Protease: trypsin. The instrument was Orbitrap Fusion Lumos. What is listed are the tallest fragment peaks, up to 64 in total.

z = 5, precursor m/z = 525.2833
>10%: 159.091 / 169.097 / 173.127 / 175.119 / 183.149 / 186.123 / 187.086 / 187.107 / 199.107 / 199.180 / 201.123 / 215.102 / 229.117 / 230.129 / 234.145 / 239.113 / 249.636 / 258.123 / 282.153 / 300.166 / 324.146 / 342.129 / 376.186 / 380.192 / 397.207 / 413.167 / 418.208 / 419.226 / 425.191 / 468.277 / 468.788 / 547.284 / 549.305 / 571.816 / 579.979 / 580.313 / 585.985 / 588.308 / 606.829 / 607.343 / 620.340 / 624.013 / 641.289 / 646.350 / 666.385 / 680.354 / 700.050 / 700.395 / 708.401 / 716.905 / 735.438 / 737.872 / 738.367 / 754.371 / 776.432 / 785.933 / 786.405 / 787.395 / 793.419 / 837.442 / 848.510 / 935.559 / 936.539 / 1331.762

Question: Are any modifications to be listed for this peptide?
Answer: No modification to report.

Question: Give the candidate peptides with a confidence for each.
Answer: GKNPEDLIWHTPEGISIKPLYSK
ID confidence: very high, 99%
Other possibilities: -

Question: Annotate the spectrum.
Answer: y5 (607.343), y13^2 (716.905), b6 (641.289), y15^3 (585.985), y12^2 (666.385), b2 (186.123), y6 (735.438), b3 (300.166), b4-NH3 (380.192), y14-H2O^2 (776.432), y8 (935.559), y3 (397.207), immonium W (159.091), b2-NH3 (169.097), b7 (754.371), internal WHT (425.191), internal PED (342.129), y12 (1331.762), y2 (234.145), y8^2 (468.277), y3^2 (199.107), b3-H2O (282.153), y13-NH3^2 (708.401), y7 (848.510)

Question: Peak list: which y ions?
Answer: y2, y3, y5, y6, y7, y8, y12, y13 and y15.

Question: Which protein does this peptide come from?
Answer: Methylmalonyl-CoA mutase, mitochondrial (MMUT, P22033), residues 53 to 75.

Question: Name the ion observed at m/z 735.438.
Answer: It is y6 at m/z 735.438: the last 6 residues (KPLYSK), charge 1+.

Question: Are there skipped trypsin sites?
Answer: Yes: after K2 (1 in all).